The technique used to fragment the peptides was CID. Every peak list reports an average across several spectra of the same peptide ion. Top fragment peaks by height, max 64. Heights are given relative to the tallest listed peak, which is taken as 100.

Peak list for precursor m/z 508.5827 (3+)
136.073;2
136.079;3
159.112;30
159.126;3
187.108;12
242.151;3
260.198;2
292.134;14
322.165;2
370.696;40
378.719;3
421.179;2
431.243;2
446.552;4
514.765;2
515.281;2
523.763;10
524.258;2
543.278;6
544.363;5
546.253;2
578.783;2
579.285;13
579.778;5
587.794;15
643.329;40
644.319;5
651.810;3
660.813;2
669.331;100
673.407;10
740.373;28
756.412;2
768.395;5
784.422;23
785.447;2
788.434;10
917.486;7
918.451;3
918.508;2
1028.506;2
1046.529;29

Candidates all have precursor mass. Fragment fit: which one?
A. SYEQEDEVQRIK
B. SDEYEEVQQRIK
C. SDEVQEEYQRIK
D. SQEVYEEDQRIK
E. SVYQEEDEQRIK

(E)
Series b and y, matched ions: 2 for A, 3 for B, 2 for C, 4 for D and 10 for E.

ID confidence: 99%
Peaks accounted for: y2 (260.20), y4 (544.36), y5 (673.41), y6 (788.43), y7 (917.49), y8 (1046.53), y8++ (523.76), y9++ (587.79), y10++ (669.33), y10+++ (446.55), b2 (187.11), y8-H2O (1028.51), y8-H2O++ (514.77), y9-H2O++ (578.78), y9-NH3++ (579.29), y10-NH3++ (660.81), a2 (159.11), int. YQ (292.13), int. YQE (421.18), immonium Y (136.08), y8++ M+1 (524.26), y9-NH3++ M+1 (579.78)